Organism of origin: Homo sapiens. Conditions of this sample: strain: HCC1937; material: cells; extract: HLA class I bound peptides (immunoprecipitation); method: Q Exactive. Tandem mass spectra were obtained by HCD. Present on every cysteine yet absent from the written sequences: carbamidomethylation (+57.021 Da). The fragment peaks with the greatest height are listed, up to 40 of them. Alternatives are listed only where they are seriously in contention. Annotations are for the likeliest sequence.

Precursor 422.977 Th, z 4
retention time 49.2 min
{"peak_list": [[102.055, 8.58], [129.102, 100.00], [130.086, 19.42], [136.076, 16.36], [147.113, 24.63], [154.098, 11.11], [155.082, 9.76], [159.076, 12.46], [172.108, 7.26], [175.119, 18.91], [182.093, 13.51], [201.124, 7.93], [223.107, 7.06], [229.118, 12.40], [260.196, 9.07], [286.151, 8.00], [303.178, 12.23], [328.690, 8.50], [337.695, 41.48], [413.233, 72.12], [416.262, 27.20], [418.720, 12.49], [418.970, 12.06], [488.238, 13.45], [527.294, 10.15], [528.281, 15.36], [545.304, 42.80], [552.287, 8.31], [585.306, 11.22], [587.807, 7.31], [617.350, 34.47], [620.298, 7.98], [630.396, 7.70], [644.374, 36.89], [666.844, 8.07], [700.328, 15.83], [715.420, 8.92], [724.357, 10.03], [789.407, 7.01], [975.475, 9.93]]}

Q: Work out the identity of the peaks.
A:
y1-H2O+	129.102
y5++	337.695
y1+	147.113
y1-NH3+	130.086
int. ERIE	528.281
y8++	488.238
precursor-NH3++++	418.720
precursor-NH3++++ isotope	418.970
y13++	724.357
y8+	975.475
immonium E	102.055
y5-H2O++	328.690
y9++	552.287
y12++	666.844
y10++	587.807
y6+	789.407

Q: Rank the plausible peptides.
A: KLDSAAKDADERIEK [confident]